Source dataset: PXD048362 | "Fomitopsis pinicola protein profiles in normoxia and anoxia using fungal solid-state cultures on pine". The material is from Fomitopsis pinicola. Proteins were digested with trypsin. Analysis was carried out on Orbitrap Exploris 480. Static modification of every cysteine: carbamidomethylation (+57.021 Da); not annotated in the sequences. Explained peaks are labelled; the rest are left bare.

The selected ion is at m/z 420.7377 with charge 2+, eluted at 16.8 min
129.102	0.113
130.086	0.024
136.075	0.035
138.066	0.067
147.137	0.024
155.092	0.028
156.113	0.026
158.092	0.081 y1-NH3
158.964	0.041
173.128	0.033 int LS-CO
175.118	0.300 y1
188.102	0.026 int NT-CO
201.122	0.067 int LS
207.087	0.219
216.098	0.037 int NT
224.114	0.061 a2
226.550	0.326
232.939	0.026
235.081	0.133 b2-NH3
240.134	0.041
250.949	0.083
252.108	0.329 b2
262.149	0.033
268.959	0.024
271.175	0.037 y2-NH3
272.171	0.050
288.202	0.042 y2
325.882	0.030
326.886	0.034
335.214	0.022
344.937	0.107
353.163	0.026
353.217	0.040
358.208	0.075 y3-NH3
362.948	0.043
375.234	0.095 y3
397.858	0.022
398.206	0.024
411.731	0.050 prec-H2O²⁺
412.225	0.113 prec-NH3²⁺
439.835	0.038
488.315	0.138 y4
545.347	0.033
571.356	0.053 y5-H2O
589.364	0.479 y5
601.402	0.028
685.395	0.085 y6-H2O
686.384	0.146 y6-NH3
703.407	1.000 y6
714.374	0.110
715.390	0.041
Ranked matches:
1) HNTLSLR, 99%
Elemental formula: C35H61N13O11
Calculated monoisotopic mass: 839.4613 Da
Mass error: -0.6 ppm
Intensity explained: 66%
Bonds covered: 6 of 6
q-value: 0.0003
Precursor neutral mass: 839.461 Da
Order not shown by the fragments: none